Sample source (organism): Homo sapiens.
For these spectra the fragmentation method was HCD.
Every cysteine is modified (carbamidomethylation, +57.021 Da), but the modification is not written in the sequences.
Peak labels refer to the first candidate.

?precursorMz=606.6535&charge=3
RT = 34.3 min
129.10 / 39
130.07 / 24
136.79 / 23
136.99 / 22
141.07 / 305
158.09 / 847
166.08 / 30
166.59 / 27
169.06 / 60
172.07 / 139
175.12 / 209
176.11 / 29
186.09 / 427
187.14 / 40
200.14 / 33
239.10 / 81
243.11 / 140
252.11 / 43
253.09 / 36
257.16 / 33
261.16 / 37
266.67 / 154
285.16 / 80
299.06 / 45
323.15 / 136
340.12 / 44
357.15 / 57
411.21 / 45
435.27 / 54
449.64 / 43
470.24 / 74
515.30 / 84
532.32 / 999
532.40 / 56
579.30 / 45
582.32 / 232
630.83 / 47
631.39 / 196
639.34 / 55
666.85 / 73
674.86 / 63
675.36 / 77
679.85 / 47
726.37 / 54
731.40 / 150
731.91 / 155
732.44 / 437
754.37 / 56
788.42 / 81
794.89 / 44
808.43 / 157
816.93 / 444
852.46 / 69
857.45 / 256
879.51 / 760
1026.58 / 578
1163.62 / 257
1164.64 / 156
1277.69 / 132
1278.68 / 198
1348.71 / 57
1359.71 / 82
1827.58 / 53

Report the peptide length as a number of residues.
16 residues long.

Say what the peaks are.
175.12 → y1 +R
435.27 → y3 +FL
532.32 → y4 +P
266.67 → y4++
631.39 → y5 +V
732.44 → y6 +T
879.51 → y7 +F
1026.58 → y8 +F
582.32 → y9++ +H
1277.69 → y10 +N
639.34 → y10++
1348.71 → y11 +A
674.86 → y11++
731.40 → y12++ +I
788.42 → y13++ +N
816.93 → y14++ +G
852.46 → y15++ +A
186.09 → b2 +NA
243.11 → b3 +G
357.15 → b4 +N
470.24 → b5 +I
515.30 → y4-NH3
630.83 → y10-NH3++
808.43 → y14-NH3++
169.06 → b2-NH3
340.12 → b4-NH3
158.09 → a2
172.07 → internal GN
252.11 → internal NH
261.16 → internal FL
285.16 → internal GNI
323.15 → internal ANH
675.36 → y11++ 13C
731.91 → y12++ 13C

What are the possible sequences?
#1 NAGNIANHFFTVPFLR (prob. 0.99)